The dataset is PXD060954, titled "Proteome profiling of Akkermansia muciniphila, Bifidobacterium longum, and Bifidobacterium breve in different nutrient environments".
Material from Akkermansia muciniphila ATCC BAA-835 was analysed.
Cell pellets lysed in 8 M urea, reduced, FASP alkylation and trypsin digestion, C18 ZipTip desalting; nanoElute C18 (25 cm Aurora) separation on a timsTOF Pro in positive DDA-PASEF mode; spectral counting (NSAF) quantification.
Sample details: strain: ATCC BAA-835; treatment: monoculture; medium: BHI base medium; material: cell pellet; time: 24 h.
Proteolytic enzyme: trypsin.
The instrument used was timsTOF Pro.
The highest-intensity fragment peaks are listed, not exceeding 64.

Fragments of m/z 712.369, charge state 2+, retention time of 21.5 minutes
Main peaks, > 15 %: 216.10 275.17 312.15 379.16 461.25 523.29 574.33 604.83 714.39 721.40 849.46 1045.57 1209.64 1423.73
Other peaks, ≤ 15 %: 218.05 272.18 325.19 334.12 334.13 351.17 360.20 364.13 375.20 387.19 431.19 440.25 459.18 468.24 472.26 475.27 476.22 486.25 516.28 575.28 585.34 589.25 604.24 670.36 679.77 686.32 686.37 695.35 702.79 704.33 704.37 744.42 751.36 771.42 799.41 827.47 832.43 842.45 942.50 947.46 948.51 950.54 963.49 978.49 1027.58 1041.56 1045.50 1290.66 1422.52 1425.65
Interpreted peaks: y3 (275.17), y4 (461.25), y5 (574.33), y6 (721.40), y7 (849.46), y8 (948.51), y9 (1045.57), y9++ (523.29), y10++ (604.83), b2 (216.10), b3 (379.16), b4 (476.22), b5 (575.28), b8 (963.49), y6-NH3 (704.37), y7-NH3 (832.43), b4-NH3 (459.18), b6-NH3 (686.32), a3 (351.17), parent (1423.73), int PVQ (325.19), int VQF (375.20), int PVQFI (585.34)
Assignment: TNYPVQFIWAGK
Probability: 99%
Other candidates: none in contention
Backbone bonds with an ion: 8 of 11; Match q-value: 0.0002; From protein: Alpha-glucan phosphorylase (Amuc_0235, B2UMC9); Location: 381-392; Residues the ladder does not order: T1-N2, A10-K12